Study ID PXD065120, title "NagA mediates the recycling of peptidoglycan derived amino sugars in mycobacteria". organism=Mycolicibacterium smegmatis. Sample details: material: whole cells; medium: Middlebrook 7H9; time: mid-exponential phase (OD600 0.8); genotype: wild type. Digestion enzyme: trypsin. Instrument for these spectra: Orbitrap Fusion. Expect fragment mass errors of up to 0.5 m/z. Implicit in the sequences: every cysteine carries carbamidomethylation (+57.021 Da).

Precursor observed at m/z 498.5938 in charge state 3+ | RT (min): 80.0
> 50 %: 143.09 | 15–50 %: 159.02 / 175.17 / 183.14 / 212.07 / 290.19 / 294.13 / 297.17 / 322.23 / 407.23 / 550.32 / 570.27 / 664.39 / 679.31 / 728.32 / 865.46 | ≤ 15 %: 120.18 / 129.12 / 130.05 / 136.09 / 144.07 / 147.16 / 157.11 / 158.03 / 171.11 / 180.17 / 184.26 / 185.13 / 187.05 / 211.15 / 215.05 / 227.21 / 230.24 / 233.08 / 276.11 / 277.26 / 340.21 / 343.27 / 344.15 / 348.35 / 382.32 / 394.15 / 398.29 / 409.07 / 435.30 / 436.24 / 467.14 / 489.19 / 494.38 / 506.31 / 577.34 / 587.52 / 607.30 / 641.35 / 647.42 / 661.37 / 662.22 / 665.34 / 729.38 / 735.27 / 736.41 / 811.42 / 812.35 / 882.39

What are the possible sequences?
{"GIGGPIEAASAYLM(+15.99)K": 0.99}

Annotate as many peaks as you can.
147.16: y(1); 294.13: y(2); 407.23: y(3); 570.27: y(4); 641.35: y(5); 728.32: y(6); 171.11: b(2); 382.32: b(5); 348.35: b(8)++; 129.12: y(1)-H2O; 130.05: y(1)-NH3; 276.11: y(2)-H2O; 143.09: a(2); 136.09: immonium Y; 729.38: y(6) isotope

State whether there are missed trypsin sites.
It has none.

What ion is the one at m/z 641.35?
The ion y(5) gives the peak at m/z 641.35; it corresponds to the last 5 residues (AYLMK), charge 1+.